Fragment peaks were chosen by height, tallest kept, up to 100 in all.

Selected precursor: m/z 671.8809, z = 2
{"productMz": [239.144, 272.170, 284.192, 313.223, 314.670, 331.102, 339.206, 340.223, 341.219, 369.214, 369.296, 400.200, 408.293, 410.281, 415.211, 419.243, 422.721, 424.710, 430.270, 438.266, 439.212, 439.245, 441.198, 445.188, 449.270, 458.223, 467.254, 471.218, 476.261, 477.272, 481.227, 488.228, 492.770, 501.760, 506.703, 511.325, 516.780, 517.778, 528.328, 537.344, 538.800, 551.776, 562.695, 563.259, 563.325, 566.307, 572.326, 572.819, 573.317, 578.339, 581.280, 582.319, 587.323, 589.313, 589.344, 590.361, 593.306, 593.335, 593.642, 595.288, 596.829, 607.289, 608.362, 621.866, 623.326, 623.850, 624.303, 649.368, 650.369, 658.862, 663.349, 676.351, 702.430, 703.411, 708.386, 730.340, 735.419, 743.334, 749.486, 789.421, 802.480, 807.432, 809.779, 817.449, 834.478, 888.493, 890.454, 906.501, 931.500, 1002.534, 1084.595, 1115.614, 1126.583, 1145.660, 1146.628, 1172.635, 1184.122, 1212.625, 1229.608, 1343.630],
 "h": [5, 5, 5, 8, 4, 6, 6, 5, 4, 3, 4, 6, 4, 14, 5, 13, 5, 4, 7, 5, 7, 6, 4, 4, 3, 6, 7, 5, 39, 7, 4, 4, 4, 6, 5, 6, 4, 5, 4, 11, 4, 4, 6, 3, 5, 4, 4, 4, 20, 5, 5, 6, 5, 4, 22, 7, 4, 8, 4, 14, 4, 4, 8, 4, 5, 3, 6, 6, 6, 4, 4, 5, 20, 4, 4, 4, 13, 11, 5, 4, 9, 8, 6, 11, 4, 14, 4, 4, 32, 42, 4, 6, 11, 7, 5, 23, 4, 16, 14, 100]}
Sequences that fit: {"AVGLANDLIGFPR": "firm"}
Formula: C61H99N17O17
Calculated monoisotopic mass: 1341.7405 Da
Cleavages seen: 10 of 12
Residues whose order the peaks leave open: A1-V2, P12-R13
Fragment annotation: y2 = 272.170; y3 = 419.243; y4 = 476.261; y5 = 589.344; y6 = 702.430; y7 = 817.449; y8 = 931.500; y9 = 1002.534; y10 = 1115.614; y11 = 1172.635; b4 = 341.219; y5-NH3 = 572.326; y9-H2O++ = 492.770; b7-H2O = 623.326; b7-NH3 = 624.303; b10-H2O = 906.501; a4 = 313.223

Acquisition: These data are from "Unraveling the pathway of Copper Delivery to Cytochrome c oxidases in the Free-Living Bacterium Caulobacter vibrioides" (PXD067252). Sample from Caulobacter vibrioides NA1000. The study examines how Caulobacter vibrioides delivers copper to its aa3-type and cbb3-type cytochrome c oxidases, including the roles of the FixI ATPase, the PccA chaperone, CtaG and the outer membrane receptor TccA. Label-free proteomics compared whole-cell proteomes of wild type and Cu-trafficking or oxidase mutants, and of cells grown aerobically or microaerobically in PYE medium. Recorded for this sample: strain: NA1000; material: whole cells. Digestion was done with trypsin. The data come from timsTOF Pro.